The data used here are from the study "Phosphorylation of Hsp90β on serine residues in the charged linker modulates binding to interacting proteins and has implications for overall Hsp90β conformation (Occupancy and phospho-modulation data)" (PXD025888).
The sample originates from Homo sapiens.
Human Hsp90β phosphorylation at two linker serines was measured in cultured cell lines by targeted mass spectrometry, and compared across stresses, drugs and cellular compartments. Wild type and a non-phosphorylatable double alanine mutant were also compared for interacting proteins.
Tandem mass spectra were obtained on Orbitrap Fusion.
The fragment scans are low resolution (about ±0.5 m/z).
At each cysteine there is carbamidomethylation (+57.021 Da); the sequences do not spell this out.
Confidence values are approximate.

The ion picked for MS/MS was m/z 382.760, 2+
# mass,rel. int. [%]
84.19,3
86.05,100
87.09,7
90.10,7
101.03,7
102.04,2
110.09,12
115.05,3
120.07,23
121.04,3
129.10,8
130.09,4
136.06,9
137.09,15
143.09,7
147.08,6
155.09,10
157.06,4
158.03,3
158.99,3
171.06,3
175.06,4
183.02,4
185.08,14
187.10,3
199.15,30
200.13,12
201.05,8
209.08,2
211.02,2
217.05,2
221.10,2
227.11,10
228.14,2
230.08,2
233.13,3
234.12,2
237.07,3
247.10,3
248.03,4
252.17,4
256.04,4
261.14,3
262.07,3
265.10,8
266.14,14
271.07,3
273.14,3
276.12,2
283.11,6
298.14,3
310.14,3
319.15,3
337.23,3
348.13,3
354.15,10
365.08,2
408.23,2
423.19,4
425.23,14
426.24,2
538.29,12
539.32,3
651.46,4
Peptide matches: {"LLIAAQK(+8)": "99%"}
Share of listed intensity explained: 30%
Peak assignments: 137.09 y1-H2O, 155.09 y1, 199.15 a2, 209.08 b2-H2O, 227.11 b2, 265.10 y2-H2O, 266.14 y2-NH3, 283.11 y2, 354.15 y3, 408.23 y4-NH3, 425.23 y4, 426.24 y4 13C, 538.29 y5, 539.32 y5 13C, 651.46 y6